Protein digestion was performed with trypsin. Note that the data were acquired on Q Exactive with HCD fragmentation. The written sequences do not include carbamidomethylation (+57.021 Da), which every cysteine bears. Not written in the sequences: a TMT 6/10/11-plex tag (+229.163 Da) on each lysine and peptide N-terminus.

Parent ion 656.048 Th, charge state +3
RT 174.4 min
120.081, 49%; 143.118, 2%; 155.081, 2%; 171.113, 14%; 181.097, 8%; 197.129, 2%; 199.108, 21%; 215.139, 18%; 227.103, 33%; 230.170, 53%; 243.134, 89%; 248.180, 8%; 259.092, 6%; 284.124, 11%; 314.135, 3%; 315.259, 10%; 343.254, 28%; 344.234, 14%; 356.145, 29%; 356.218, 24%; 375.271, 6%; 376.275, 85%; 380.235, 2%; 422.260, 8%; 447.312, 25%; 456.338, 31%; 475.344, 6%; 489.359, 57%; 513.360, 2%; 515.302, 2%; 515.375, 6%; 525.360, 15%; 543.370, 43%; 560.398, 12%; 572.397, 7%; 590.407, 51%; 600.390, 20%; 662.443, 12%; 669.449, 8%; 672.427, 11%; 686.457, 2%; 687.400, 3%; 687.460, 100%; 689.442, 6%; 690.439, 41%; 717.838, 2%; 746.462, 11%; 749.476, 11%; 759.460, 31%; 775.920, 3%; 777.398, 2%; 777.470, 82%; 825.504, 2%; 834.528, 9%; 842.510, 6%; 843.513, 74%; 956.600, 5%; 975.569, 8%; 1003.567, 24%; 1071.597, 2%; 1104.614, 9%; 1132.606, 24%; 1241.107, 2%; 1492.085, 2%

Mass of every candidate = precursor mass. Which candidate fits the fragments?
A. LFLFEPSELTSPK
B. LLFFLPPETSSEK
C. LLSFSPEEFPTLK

LLSFSPEEFPTLK, option C. Compare the matched b and y ions: 2 for A, 3 for B and 13 for C.

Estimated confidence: very strong
Fragment annotation:
| m/z | ion |
|---|---|
| 120.08 | F immonium |
| 171.11 | PT-CO internal |
| 181.10 | PT-H2O internal |
| 197.13 | TL-H2O internal |
| 199.11 | PT internal |
| 215.14 | TL internal |
| 227.10 | PE internal |
| 230.17 | whole tag |
| 259.09 | EE internal |
| 314.14 | SPE internal |
| 315.26 | a1 |
| 343.25 | b1 |
| 344.23 | y4++ |
| 356.15 | PEE internal |
| 376.28 | y1 |
| 456.34 | b2 |
| 489.36 | y2 |
| 515.38 | a3 |
| 525.36 | b3-H2O |
| 543.37 | b3 |
| 572.40 | y3-H2O |
| 590.41 | y3 |
| 662.44 | a4 |
| 669.45 | y4-H2O |
| 672.43 | b4-H2O |
| 687.46 | y4 |
| 690.44 | b4 |
| 749.48 | a5 |
| 759.46 | b5-H2O |
| 777.47 | b5 |
| 834.53 | y5 |
| 975.57 | a7 |
| 1003.57 | b7 |
| 1104.61 | a8 |
| 1132.61 | b8 |